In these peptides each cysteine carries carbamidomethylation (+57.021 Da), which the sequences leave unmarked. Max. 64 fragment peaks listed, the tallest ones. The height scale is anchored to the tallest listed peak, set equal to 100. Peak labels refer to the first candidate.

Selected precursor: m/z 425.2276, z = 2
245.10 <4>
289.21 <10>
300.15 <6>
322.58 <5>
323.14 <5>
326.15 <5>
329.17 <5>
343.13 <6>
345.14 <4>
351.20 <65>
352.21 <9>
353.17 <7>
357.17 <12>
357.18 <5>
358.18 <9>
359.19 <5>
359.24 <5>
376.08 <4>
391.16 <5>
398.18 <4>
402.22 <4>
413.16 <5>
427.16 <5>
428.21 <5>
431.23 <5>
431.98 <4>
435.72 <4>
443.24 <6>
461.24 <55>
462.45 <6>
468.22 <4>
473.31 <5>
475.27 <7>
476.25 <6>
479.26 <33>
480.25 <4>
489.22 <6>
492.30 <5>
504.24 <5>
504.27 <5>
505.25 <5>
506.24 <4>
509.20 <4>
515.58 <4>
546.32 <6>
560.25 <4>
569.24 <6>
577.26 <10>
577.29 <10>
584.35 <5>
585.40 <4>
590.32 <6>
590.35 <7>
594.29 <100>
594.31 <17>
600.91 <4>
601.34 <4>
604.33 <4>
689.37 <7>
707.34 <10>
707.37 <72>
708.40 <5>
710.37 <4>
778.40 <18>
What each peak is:
mz,ion
351.20,y3
391.16,DQF internal
428.21,ALDQ internal
479.26,y4
504.24,LDQF internal
577.26,y5-NH3
594.29,y5
689.37,y6-H2O
707.37,y6
778.40,y7
Peptide: AALDQFGK
Estimated confidence: 0.99
Not ruled out: n/a
Molecular formula: C38H60N10O12
Mass error: +1.7 ppm
Matched intensity: 47%
Bond coverage: 5 of 7
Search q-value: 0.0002
Taxon: Brucella abortus
Precursor neutral mass: 848.441 Da
Order not shown by the fragments: F6-K8

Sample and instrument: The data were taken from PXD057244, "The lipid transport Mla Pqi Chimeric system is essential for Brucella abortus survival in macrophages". The sample was prepared from Brucella abortus. The study characterises Mpc, a lipid transport complex with homology to the Mla and Pqi systems, in Brucella abortus, looking at its roles in envelope stress tolerance, macrophage survival and outer membrane vesicle lipid composition. This proteomics dataset is a Strep-tag pull-down of MpcA from a strain carrying chromosomal MpcA-StrepTag, used to identify its interaction partners. Proteins were digested with trypsin. Instrument = timsTOF Pro.